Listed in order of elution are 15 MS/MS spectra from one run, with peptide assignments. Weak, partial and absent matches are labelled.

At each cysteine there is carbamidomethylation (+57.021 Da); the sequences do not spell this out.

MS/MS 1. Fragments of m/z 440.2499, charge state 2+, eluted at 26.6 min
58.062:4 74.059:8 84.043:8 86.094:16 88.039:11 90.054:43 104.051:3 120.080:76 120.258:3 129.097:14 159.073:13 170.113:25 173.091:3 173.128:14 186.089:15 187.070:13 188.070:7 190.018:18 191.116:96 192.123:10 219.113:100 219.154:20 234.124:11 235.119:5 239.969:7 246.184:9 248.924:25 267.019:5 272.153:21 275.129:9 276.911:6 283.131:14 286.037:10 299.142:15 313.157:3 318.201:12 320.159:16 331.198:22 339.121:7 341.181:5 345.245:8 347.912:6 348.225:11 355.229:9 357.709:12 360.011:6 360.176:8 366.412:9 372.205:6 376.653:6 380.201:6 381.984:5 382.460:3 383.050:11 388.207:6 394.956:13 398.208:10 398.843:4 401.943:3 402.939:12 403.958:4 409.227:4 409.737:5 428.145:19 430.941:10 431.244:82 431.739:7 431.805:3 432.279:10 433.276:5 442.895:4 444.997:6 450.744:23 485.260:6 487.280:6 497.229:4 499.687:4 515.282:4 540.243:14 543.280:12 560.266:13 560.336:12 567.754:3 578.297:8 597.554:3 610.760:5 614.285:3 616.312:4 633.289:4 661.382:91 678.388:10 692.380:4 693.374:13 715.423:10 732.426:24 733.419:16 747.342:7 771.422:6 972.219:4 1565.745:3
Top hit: FATGASVVK
Confidence: secure, 98%
Elemental formula: C40H66N10O12
Source protein: Density-regulated-like protein (L484_027284, W9QJQ5)
Position in protein: 94-102
Fragment assignments:
- immonium T, 74.059
- immonium F, 120.080
- AT internal, 173.091
- a2, 191.116
- b2, 219.113
- y2, 246.184
- b3, 320.159
- y7²⁺, 331.198
- y3, 345.245
- y8-H2O²⁺, 357.709
- p-H2O²⁺, 431.244
- p-NH3²⁺, 431.739
- y4, 432.279
- y6, 560.336
- b7-H2O, 616.312
- y7, 661.382
- y8, 732.426

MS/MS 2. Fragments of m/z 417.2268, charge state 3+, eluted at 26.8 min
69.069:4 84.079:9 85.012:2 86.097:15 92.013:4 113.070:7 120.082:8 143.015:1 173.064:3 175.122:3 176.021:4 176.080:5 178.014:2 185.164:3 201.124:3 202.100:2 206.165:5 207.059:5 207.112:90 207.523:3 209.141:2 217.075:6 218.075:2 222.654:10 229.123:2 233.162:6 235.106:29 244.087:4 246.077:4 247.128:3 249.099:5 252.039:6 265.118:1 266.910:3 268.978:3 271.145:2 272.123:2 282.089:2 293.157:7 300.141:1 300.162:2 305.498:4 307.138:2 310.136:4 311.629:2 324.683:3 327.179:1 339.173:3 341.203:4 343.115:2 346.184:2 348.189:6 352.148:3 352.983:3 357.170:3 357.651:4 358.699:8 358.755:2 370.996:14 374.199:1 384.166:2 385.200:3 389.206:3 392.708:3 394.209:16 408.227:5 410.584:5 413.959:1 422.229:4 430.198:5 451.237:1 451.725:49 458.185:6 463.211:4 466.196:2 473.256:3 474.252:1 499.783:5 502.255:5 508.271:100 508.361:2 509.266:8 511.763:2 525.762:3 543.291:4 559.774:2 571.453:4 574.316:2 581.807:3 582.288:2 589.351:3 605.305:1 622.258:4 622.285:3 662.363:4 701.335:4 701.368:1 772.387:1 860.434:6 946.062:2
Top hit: unknown

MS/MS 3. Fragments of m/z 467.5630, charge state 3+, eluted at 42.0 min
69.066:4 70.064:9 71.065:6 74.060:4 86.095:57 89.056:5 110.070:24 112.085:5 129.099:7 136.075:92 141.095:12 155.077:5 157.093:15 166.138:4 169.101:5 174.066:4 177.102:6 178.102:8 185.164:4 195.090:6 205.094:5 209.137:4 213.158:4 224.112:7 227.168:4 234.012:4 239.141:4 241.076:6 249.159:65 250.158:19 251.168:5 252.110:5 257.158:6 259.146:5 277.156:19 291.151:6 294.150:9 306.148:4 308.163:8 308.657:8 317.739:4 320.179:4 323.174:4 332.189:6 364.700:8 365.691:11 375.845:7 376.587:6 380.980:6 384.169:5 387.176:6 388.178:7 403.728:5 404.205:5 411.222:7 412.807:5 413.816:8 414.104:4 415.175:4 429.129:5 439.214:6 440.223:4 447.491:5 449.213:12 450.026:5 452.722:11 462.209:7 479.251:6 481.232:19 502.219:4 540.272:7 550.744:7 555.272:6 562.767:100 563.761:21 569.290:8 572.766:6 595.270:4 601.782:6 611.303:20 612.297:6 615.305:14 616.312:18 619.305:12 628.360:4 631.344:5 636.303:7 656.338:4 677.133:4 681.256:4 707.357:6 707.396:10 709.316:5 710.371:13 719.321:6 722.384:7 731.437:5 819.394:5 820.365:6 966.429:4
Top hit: YIYGGHVAAYMR
Confidence: probable, 95%
Elemental formula: C65H93N17O16S
Source protein: 60S ribosomal protein L5 (L484_020380, W9RF78)
Position in protein: 202-213
Fragment assignments:
- immonium L/I, 86.095
- immonium H, 110.070
- immonium Y, 136.075
- a2, 249.159
- GGH internal, 252.110
- b2-H2O, 259.146
- b2, 277.156
- y5²⁺, 306.148
- b3, 440.223
- y8²⁺, 452.722
- y9²⁺, 481.232
- y10²⁺, 562.767
- y5, 611.303
- y11²⁺, 619.305
- y6, 710.371

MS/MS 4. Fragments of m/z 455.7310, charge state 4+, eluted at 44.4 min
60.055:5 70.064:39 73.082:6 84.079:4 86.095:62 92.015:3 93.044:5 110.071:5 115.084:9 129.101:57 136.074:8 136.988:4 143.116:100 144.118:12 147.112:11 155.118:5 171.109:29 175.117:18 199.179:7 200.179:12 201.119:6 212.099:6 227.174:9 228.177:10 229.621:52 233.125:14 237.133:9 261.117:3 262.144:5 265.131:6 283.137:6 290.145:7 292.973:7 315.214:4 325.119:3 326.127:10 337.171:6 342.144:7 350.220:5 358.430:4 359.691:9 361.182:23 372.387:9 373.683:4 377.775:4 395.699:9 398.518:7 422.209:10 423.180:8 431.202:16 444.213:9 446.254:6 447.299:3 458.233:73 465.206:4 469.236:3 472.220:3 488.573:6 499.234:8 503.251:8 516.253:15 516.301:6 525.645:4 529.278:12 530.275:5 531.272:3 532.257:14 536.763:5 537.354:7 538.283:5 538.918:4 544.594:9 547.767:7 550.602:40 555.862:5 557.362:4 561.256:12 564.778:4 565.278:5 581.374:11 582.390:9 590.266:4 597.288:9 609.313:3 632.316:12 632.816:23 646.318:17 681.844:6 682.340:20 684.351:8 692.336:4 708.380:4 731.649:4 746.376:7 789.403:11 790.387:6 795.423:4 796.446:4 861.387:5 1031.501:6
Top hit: GLGMHIVAHDPYAPADR
Confidence: uncertain, 45%
Runners-up: GLGMHVIAHDPYAPADR [uncertain, 45%]
Fragment assignments (best match):
- immonium P, 70.064
- immonium L/I, 86.095
- immonium H, 110.071
- immonium Y, 136.074
- a2, 143.116
- a2 iso1, 144.118
- y1, 175.117
- y4²⁺, 229.621
- y2, 290.145
- GMH internal, 326.127
- HIV internal, 350.220
- y3, 361.182
- y4, 458.233
- b10²⁺, 516.253
- y5, 529.278
- y15³⁺, 550.602
- b11²⁺, 564.778
- b11²⁺ iso1, 565.278
- y11-H2O²⁺, 597.288
- b6, 609.313
- b12²⁺, 646.318
- b13²⁺, 681.844
- y6, 692.336
- b7, 708.380
- y7, 789.403
- b10, 1031.501

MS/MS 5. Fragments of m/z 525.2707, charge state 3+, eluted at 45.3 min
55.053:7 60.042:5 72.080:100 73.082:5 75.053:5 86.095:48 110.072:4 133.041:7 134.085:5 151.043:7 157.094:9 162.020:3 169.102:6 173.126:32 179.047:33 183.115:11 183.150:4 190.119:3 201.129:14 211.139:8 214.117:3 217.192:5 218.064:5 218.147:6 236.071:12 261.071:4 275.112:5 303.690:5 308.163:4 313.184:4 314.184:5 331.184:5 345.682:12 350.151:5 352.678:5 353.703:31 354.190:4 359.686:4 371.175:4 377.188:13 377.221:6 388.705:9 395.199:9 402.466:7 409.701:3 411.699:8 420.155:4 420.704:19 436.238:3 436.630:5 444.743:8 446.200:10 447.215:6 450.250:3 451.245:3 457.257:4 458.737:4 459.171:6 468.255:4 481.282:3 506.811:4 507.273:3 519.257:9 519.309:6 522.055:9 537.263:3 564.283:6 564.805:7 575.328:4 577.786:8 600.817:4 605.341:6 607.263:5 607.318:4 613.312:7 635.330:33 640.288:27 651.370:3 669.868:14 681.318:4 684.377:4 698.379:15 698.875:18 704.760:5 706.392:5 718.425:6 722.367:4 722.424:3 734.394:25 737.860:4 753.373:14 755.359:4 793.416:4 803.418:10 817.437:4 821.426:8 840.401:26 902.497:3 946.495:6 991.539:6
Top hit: no peptide assigned

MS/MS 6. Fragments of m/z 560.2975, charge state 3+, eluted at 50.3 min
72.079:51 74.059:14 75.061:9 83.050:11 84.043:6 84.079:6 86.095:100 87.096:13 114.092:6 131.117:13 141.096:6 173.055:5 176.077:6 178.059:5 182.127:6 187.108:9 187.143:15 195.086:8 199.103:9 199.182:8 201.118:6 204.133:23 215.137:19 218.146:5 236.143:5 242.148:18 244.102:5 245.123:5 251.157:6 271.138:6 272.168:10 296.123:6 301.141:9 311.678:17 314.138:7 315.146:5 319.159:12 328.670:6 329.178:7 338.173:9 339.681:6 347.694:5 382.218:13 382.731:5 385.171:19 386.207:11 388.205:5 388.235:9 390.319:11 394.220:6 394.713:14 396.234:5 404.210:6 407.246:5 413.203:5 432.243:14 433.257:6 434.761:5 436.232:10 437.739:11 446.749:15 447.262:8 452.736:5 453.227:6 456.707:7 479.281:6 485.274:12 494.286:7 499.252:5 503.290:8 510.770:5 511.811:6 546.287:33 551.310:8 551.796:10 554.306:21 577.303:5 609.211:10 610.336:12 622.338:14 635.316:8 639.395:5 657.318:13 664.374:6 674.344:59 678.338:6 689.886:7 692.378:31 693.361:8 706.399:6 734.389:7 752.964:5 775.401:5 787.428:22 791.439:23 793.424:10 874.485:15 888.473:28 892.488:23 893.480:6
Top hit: none found

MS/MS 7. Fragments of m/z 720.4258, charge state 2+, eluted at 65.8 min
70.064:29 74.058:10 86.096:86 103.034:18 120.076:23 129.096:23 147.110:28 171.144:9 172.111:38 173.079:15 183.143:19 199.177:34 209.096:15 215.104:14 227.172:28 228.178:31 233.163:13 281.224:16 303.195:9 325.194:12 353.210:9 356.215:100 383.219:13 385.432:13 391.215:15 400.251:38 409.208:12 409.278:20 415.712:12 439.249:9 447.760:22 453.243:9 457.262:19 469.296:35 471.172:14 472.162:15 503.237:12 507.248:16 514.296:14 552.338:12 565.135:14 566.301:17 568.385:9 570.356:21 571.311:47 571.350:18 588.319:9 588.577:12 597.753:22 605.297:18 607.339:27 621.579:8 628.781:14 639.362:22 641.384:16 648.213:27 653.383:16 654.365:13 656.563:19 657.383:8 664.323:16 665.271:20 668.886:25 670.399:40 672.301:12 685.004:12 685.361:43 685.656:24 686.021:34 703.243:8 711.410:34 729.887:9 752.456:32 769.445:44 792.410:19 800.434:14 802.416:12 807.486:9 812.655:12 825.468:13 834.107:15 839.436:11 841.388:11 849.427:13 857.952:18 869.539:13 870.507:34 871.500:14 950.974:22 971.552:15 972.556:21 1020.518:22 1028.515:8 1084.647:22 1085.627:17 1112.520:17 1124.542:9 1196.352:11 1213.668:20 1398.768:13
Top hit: unknown

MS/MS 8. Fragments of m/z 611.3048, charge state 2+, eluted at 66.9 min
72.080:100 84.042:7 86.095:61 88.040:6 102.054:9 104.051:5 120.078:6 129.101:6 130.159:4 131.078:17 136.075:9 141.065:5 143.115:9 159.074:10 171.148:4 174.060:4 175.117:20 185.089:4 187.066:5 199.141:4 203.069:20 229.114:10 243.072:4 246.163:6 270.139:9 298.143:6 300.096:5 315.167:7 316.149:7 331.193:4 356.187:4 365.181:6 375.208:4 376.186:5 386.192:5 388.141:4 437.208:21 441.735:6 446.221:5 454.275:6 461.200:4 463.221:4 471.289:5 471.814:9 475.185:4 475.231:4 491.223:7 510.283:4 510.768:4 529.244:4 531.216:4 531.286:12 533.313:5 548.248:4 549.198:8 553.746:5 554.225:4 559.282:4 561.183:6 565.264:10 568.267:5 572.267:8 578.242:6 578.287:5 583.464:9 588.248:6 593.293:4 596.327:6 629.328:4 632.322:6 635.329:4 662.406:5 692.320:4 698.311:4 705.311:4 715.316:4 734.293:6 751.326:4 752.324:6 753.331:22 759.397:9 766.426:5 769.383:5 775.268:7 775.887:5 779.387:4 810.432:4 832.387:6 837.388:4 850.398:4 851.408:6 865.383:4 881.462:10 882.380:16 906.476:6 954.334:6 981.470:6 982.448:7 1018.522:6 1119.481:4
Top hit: SDLFDIGEVAR
Confidence: probable, 90%
Elemental formula: C53H84N14O19
Source protein: 30S ribosomal protein S9 (L484_002751, W9QBL3)
Position in protein: 120-130
Fragment assignments:
- immonium V, 72.080
- immonium L/I, 86.095
- immonium D, 88.040
- immonium E, 102.054
- y1, 175.117
- b2, 203.069
- b3-H2O, 298.143
- b3, 316.149
- DLF internal, 376.186
- b4, 463.221
- y9²⁺, 510.283
- y5, 531.286
- y10-NH3²⁺, 559.282
- b5, 578.242
- y7, 759.397
- y8, 906.476

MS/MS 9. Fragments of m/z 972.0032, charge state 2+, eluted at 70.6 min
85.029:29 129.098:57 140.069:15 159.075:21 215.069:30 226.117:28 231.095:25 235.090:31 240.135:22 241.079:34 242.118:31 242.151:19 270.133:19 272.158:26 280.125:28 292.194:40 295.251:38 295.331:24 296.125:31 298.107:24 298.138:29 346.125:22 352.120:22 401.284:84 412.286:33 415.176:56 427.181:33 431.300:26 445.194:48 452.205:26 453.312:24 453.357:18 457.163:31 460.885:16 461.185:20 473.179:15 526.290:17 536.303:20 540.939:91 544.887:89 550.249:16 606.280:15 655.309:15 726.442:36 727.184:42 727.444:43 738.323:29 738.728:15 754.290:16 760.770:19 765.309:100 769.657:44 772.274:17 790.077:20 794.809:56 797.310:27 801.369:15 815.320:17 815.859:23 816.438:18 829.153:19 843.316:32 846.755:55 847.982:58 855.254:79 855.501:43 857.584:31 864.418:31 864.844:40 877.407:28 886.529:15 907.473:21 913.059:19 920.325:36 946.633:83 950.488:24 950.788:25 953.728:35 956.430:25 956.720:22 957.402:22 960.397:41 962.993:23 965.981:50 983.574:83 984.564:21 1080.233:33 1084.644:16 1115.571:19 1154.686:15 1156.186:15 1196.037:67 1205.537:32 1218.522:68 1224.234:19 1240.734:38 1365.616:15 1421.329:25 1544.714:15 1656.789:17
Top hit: (ac)-ATTEEESAVKEPLDLIR
Confidence: probable, 90%
Elemental formula: C83H139N21O32
Source protein: Sm domain-containing protein (L484_016776, W9S4C7)
Position in protein: 2-18
Fragment assignments:
- b3-H2O, 298.138
- y3, 401.284
- b4-H2O, 427.181
- b4, 445.194
- y6, 726.442
- b8-H2O, 843.316
- y7, 855.501
- b9, 960.397
- p-H2O²⁺, 962.993
- y8, 983.574
- y11, 1240.734

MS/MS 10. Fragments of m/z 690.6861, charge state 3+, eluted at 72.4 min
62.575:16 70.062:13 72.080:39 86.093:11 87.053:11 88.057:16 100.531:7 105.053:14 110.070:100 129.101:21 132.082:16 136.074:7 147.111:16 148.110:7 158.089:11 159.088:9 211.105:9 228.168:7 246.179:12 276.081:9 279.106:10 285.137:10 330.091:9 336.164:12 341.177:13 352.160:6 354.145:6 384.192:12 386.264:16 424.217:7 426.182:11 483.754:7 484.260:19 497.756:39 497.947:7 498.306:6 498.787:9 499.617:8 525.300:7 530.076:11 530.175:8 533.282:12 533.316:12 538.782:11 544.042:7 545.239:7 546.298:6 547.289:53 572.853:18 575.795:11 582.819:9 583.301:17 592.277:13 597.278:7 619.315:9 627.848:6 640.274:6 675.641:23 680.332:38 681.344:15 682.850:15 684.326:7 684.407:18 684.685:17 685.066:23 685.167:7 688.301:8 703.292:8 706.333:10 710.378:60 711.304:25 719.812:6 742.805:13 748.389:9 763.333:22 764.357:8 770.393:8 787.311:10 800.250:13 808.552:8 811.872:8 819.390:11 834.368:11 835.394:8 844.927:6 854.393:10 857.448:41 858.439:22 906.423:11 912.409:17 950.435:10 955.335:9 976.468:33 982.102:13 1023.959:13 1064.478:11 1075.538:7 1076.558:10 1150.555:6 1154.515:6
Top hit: not identified

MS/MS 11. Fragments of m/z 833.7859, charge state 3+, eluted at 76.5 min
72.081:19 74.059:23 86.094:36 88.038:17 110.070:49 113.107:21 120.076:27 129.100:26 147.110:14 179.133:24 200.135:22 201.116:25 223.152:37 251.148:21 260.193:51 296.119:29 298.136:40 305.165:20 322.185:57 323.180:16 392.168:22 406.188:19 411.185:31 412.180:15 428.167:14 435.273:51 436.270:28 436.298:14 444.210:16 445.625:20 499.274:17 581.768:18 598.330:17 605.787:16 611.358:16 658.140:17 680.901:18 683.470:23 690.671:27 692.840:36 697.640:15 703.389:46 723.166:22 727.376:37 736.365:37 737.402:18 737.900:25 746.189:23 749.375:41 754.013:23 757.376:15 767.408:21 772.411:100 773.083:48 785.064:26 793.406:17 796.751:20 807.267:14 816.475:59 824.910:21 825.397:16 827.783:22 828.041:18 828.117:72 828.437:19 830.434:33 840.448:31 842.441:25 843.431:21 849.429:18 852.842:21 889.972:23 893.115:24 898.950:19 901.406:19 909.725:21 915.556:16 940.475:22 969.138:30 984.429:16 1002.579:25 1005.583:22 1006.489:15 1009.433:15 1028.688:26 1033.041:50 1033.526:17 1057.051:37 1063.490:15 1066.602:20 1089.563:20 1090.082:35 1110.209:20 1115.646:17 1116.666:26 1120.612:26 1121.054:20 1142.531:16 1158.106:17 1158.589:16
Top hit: LAHLYEIGEDKDLSVLTNVELK
Confidence: secure, 99%
Elemental formula: C112H183N27O37
Source protein: Lysosomal alpha-mannosidase (L484_008686, W9R0K3)
Position in protein: 800-821
Fragment assignments:
- immonium V, 72.081
- y1²⁺, 74.059
- immonium L/I, 86.094
- immonium D, 88.038
- immonium H, 110.070
- y1-H2O, 129.100
- y1, 147.110
- y2, 260.193
- b3, 322.185
- b4, 435.273
- b5, 598.330
- b12²⁺, 692.840
- y6, 703.389
- b6, 727.376
- y13²⁺, 737.402
- y13²⁺ iso1, 737.900
- b13²⁺, 749.375
- y14-NH3²⁺, 793.406
- y7, 816.475
- p-H2O³⁺, 827.783
- p-NH3³⁺, 828.117
- y15²⁺, 830.434
- b7, 840.448
- b15²⁺, 842.441
- b16-H2O²⁺, 889.972
- b16²⁺, 898.950
- y8, 915.556
- b17-H2O²⁺, 940.475
- y9, 1002.579
- y18²⁺, 1033.041
- y19²⁺, 1089.563
- y10, 1115.646
- y20²⁺, 1158.106

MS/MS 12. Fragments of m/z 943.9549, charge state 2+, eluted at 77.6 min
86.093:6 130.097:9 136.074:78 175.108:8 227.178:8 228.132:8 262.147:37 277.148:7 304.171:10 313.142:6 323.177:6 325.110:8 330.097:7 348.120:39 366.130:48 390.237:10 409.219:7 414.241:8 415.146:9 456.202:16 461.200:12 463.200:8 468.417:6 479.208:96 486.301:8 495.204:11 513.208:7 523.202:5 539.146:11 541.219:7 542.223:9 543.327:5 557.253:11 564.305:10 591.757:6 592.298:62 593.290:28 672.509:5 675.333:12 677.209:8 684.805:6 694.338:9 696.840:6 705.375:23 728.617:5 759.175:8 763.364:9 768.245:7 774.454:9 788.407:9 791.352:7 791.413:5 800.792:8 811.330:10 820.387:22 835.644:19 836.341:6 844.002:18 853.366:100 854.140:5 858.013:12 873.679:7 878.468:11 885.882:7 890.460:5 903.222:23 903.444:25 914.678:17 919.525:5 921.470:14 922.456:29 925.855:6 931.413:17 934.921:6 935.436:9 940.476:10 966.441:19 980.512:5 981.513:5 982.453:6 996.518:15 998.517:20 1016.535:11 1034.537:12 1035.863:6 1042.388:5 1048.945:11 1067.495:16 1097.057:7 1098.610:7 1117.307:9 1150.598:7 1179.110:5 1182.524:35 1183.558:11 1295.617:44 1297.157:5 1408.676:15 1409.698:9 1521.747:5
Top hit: no reliable match

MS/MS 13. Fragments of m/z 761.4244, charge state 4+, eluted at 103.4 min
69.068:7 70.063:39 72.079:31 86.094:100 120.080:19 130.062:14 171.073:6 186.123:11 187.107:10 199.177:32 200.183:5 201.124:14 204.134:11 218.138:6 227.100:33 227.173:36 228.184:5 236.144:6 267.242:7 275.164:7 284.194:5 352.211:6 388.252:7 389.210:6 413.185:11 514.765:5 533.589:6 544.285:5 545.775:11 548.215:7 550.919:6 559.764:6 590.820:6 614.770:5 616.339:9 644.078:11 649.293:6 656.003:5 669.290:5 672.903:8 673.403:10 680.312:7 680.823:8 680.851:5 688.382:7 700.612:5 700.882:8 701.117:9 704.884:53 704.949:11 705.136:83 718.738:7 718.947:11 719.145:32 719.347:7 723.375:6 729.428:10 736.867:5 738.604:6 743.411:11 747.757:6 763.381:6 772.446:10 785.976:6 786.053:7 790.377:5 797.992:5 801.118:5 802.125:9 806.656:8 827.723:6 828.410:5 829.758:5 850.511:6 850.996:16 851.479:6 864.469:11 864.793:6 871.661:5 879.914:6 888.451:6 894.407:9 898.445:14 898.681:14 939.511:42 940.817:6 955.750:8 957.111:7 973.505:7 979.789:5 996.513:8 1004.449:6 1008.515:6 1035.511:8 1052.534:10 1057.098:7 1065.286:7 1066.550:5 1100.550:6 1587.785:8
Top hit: unknown

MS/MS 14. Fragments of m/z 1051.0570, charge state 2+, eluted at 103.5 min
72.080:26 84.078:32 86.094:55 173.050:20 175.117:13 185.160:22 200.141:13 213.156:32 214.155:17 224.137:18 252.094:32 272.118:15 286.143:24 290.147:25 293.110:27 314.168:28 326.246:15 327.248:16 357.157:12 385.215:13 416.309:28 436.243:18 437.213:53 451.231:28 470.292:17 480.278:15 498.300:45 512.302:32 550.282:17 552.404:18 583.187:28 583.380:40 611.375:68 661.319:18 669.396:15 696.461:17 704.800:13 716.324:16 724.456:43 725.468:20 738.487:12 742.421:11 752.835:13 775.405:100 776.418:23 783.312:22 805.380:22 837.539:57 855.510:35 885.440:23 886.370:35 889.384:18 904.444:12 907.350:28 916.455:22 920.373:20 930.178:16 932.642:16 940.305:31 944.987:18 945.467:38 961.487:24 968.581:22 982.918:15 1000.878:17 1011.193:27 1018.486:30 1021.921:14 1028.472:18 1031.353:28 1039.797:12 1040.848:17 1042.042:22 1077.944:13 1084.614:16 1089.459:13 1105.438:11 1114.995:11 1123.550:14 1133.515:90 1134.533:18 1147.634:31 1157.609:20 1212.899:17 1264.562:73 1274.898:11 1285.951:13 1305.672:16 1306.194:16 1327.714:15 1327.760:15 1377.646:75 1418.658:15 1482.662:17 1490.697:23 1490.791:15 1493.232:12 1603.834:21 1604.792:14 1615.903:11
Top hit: VLLGDILLMDGGEPQLFDR
Confidence: secure, 99%
Elemental formula: C94H153N23O29S
Source protein: Arginine biosynthesis bifunctional protein ArgJ, chloroplastic (L484_014761, W9QLY8)
Position in protein: 314-332
Fragment assignments:
- immonium V, 72.080
- immonium L/I, 86.094
- y1, 175.117
- b2, 213.156
- y2, 290.147
- b3, 326.246
- y3, 437.213
- a5, 470.292
- b5-H2O, 480.278
- b5, 498.300
- a6, 583.380
- b6, 611.375
- y5-NH3, 661.319
- a7, 696.461
- b7, 724.456
- y6, 775.405
- b8, 837.539
- y7, 904.444
- y17²⁺, 944.987
- y8, 961.487
- b9, 968.581
- y9, 1018.486
- p-H2O²⁺, 1042.042
- y10, 1133.515
- y11, 1264.562
- y12, 1377.646
- y14, 1603.834

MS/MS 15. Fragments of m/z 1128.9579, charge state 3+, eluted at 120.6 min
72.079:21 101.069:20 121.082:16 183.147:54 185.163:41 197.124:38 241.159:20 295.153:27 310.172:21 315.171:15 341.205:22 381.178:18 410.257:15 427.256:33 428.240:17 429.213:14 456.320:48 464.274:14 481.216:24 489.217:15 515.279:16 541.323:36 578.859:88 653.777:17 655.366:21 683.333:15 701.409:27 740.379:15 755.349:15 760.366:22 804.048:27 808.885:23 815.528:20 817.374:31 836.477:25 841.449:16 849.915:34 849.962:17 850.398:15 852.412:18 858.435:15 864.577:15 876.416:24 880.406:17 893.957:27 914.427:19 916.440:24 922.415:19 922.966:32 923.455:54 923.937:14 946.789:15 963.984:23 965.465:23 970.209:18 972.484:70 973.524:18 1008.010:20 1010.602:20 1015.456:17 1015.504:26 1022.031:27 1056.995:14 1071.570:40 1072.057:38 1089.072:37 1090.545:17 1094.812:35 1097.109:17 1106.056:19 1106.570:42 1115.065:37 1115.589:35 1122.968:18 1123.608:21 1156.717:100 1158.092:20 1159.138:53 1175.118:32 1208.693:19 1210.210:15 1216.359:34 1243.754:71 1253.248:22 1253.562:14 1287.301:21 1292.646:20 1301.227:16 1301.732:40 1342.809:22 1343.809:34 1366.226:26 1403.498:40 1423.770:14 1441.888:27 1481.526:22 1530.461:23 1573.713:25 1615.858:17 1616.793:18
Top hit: no confident match

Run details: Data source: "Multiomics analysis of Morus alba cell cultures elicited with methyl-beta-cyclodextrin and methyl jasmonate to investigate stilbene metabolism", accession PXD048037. Organism of origin: Morus alba. Experimental condition: material: suspension culture cells; extract: total protein, phenol extraction, tryptic digest; treatment: control (unelicited); time: 72 h. Proteolytic enzyme: trypsin. Data were collected with CID fragmentation on 6550 iFunnel Q-TOF LC/MS.